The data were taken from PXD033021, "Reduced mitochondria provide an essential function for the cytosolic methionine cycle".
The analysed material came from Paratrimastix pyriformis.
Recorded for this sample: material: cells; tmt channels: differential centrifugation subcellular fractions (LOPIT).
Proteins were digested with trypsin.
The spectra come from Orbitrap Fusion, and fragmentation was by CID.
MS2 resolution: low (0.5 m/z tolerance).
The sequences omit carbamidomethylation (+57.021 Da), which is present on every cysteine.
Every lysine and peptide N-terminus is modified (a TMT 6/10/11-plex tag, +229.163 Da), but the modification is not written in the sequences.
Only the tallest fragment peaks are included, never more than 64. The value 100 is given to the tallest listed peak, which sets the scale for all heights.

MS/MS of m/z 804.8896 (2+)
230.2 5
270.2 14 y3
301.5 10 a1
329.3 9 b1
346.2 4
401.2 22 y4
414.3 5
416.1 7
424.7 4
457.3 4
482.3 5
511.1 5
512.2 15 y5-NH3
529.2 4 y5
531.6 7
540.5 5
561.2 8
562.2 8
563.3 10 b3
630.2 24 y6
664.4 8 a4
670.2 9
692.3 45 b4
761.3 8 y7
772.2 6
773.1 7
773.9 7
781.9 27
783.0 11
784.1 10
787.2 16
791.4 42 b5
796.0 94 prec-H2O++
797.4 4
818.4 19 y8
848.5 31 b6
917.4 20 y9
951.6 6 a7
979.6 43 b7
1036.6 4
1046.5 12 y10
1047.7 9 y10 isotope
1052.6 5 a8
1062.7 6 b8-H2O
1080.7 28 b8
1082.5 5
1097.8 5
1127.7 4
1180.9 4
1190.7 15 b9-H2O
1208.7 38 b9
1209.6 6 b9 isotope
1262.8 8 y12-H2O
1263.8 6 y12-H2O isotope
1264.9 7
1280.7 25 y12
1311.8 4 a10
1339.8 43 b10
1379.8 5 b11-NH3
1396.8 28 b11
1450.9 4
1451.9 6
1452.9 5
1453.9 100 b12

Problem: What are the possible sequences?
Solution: {"VSFEVGMTQMGGH": "99%"}

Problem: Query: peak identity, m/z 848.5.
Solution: The peak at m/z 848.5 is the ion b6, which here means the first 6 residues (VSFEVG), charge 1+.

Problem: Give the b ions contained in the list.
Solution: b1, b3, b4, b5, b6, b7, b8, b9, b10, b11 and b12.

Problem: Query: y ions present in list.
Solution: y3, y4, y5, y6, y7, y8, y9, y10 and y12.